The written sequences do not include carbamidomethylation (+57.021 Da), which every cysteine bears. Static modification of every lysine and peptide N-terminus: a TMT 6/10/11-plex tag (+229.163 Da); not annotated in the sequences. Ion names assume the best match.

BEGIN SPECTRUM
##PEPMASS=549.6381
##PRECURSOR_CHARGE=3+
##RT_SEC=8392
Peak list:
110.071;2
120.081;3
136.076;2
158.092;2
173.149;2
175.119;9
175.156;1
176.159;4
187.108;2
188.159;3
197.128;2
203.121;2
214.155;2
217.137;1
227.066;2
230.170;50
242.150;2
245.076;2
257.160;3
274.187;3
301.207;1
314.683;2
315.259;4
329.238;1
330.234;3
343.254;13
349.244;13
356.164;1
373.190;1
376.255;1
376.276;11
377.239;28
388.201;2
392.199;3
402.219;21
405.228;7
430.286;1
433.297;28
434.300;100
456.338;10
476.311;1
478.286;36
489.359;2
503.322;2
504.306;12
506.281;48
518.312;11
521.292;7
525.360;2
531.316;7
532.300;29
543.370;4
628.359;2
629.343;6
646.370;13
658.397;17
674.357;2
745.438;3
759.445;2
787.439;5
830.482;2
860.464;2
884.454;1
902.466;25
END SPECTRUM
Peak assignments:
- 230.170: tag ion
- 902.466: b6
- 658.397: b4
- 343.254: b1
- 646.370: y5
- 518.312: y4
- 456.338: b2
- 175.119: y1
- 405.228: y3
- 629.343: y5-NH3
- 787.439: b5
- 315.259: a1
- 543.370: b3
- 745.438: y6
- 257.160: y2-NH3
- 274.187: y2
- 860.464: y7
- 525.360: b3-H2O
- 388.201: y3-NH3
- 759.445: a5
- 158.092: y1-NH3
- 884.454: b6-H2O
- 373.190: internal QLM
Potential peptides:
1. LLSDEDVQLMVR, very strong
PTMs: only the fixed ones
Chemical formula: C68[13C]4H124N17[15N]O23S
Precursor mass error: +0.8 ppm
Bonds covered: 11 of 11
Organism: Sus scrofa

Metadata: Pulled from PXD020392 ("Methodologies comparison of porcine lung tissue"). organism=Sus scrofa domesticus. Sample conditions: material: lung tissue; tmt mix: control and hydrogen sulfide inhalation lung samples; fraction: fraction 4. Protease for the digest: trypsin. Acquisition: HCD on Orbitrap Fusion Lumos.